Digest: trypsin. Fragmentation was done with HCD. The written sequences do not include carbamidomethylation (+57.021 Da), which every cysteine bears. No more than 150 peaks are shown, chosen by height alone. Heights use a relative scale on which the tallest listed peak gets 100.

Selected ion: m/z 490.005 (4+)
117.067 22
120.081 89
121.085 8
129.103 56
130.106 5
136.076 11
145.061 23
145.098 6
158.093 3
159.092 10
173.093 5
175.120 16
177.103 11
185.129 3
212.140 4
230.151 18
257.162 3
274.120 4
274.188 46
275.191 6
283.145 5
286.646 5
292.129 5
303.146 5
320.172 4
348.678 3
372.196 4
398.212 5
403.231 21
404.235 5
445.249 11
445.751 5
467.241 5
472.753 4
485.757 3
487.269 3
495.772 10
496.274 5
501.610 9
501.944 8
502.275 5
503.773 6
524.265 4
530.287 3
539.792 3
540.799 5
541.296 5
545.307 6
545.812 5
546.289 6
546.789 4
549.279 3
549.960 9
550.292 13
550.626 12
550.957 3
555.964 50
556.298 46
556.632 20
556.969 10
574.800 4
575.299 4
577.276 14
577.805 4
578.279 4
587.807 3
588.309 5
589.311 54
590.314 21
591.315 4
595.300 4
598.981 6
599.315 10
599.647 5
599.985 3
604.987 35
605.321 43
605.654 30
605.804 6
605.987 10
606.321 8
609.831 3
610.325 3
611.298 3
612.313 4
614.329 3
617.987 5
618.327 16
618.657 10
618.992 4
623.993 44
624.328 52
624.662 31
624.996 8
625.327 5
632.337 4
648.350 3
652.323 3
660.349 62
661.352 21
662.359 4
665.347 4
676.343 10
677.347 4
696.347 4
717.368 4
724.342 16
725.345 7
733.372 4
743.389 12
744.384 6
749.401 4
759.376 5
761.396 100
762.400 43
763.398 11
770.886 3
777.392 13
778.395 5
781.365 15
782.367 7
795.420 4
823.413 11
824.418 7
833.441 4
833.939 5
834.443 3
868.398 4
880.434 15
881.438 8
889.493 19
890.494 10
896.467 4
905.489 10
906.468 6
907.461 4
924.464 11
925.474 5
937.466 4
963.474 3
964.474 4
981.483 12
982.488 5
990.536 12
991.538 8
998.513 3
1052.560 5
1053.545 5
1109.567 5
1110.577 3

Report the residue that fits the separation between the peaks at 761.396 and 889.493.
Gap: 128.097 | Match: lysine (K) | Residue mass: 128.095

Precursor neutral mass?
A neutral mass of 1955.991 Da follows from (m/z − 1.00728) × 4.

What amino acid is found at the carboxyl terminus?
Arginine, written R.

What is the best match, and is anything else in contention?
SGFYRQEVTKTAWEVR (99%)

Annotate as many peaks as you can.
175.12 y1+, 274.19 y2+, 403.23 y3+, 589.31 y4+, 660.35 y5+, 761.40 y6+, 889.49 y7+, 445.25 y7++, 990.54 y8+, 495.77 y8++, 545.31 y9++, 609.83 y10++, 501.61 y12+++, 833.44 y13++, 555.96 y13+++, 604.99 y14+++, 623.99 y15+++, 145.06 b2+, 292.13 b3+, 611.30 b5+, 868.40 b7+, 158.09 y1-NH3+, 257.16 y2-NH3+, 286.65 y4-NH3++, 743.39 y6-H2O+, 372.20 y6-H2O++, 665.35 y11-NH3++, 274.12 b3-H2O+, 676.34 b12-NH3++, 117.07 a2+, 145.10 internal TA-CO, 173.09 internal TA, 212.14 internal TK-H2O, 230.15 internal TK, 320.17 internal YR, 467.24 internal FYR, 487.27 internal KTAW, 524.27 internal GFYR, 577.28 internal YRQE, 595.30 internal FYRQ, 120.08 imm F, 136.08 imm Y, 159.09 imm W, 121.09 imm F iso1, 275.19 y2+ iso1, 404.24 y3+ iso1, 445.75 y7++ iso1, 496.27 y8++ iso1, 501.94 y12+++ iso1, 502.28 y12+++ iso2, 545.81 y9++ iso1, 556.30 y13+++ iso1, 556.63 y13+++ iso2, 556.97 y13+++ iso3, 578.28 internal YRQE iso1, 590.31 y4+ iso1, 591.32 y4+ iso2, 605.32 y14+++ iso1, 605.65 y14+++ iso2, 605.99 y14+++ iso3, 624.33 y15+++ iso1, 624.66 y15+++ iso2, 625.00 y15+++ iso3, 661.35 y5+ iso1, 662.36 y5+ iso2, 762.40 y6+ iso1, 763.40 y6+ iso2, 833.94 y13++ iso1, 834.44 y13++ iso2, 890.49 y7+ iso1, 991.54 y8+ iso1

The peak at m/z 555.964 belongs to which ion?
The signal at m/z 555.964 is annotated y13+++: the last 13 residues (YRQEVTKTAWEVR), charge 3+.

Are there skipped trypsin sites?
2 skipped, after R5 and K10.